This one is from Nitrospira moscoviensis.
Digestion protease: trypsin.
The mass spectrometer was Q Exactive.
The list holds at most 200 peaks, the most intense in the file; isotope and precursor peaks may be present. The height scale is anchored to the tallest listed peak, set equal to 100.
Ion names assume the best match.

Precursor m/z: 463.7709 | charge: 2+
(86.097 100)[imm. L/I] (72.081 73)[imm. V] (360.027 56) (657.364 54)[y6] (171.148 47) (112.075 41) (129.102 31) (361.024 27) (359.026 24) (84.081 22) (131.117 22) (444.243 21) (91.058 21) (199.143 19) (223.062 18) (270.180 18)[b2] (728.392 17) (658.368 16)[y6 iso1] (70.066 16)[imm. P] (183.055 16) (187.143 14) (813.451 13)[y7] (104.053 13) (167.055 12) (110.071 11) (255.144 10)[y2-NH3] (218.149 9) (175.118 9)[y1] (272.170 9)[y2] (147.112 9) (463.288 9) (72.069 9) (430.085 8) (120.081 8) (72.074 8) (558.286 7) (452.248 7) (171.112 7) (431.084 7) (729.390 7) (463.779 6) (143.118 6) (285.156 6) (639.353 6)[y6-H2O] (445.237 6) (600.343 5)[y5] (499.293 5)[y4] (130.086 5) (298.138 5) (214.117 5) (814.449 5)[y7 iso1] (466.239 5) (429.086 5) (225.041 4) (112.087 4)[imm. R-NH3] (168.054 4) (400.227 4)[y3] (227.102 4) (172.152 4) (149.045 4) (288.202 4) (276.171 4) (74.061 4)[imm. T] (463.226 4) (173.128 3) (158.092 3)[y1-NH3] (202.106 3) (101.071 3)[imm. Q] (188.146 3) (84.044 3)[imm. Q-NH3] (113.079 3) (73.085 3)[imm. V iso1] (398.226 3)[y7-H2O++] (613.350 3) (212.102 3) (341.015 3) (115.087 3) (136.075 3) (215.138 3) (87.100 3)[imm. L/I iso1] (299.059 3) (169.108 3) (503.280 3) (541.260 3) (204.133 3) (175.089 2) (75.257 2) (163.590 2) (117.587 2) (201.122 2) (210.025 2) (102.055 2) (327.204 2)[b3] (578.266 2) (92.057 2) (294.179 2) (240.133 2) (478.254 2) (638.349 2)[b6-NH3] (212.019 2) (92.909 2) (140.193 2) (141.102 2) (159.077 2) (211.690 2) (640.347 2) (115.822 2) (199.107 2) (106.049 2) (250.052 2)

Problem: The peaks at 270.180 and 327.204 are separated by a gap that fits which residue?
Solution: It works out to 57.024, which fits glycine (G) (residue mass 57.021).

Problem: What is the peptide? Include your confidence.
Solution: LK[Formyl]GTVQPR
Posterior probability: 85%
Could also be: other (15%)